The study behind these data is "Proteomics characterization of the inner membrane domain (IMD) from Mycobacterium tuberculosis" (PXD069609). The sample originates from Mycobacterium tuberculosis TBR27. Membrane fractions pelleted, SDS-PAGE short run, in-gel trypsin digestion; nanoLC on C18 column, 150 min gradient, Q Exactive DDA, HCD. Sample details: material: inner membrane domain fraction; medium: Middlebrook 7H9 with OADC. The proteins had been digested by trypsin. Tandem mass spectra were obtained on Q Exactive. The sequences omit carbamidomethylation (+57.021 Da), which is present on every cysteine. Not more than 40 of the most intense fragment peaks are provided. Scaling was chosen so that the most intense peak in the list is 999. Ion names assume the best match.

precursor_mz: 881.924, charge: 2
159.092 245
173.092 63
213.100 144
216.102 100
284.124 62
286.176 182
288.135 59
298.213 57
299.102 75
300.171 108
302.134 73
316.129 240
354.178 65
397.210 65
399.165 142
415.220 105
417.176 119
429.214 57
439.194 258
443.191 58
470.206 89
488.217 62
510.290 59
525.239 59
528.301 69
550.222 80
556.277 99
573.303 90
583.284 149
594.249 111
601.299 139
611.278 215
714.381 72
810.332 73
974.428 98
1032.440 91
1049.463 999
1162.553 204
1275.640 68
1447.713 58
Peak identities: 1049.463 y10, 439.194 y4, 159.092 imm. W, 316.129 b2, 611.278 int(PAANQE), 1162.553 y11, 286.176 int(TAL), 583.284 b5-H2O, 213.100 y2, 399.165 b3-H2O, 601.299 b5, 417.176 b3, 415.220 int(ETAL), 1032.440 y10-NH3, 573.303 a5, 470.206 b4-H2O, 550.222 y5-H2O, 810.332 y7, 302.134 int(ETA), 714.381 b6, 1275.640 y12, 354.178 int(PAAN), 173.092 int(TA), 488.217 b4, 284.124 int(ETA-H2O), 525.239 y10^2, 288.135 a2, 443.191 int(ANQE), 1447.713 y14, 298.213 int(ALL)
Top candidate: WETALLPAANQEPEHG
Confidence: firm
Not ruled out: none found
Modifications: none | Molecular formula: C78H115N21O26 | Theoretical neutral mass: 1761.8322 Da | Matched intensity: 84% | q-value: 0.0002 | From protein: Galactofuranosyltransferase GlfT2 (glfT2, O53585) | Position in protein: 622-637